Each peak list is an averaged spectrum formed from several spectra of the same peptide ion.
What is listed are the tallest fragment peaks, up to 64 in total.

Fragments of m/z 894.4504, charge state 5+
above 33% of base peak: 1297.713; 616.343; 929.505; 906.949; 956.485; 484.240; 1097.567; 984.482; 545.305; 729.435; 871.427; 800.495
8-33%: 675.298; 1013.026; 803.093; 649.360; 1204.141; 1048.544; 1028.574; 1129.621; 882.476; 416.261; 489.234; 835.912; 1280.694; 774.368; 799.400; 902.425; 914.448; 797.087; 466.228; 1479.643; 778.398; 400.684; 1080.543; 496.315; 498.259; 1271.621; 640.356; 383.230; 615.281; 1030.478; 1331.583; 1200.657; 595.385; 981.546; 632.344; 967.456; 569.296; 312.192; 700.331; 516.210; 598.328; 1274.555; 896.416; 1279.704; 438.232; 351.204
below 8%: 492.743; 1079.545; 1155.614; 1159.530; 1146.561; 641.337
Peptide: IAPASMEVNALPSIADIPLYDADVQQEDGFPATVEALAEQIR
Conf.: probable
Elemental formula: C197H311N49O67S | Theoretical neutral mass: 4467.2156 Da | Matched intensity: 57%
Peak labels:
1297.713  y_12
616.343  y_5
929.505  y_8
956.485  a_10
484.240  internal PSIAD
1097.567  b_11
984.482  b_10
545.305  y_4
675.298  internal PLYDAD
649.360  y_12 2+
1028.574  y_9
1129.621  y_10
416.261  y_3
489.234  internal PLYD
1280.694  y_12-NH3
799.400  b_8
1080.543  b_11-NH3
498.259  internal PATVE
640.356  y_12-H2O 2+
615.281  internal PASMEV
1200.657  y_11
967.456  b_10-NH3
569.296  internal PATVEA
700.331  b_7
516.210  internal PASME
598.328  y_5-H2O
896.416  b_9-NH3
1279.704  y_12-H2O

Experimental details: Material from Escherichia coli was analysed. The data were collected using HCD fragmentation.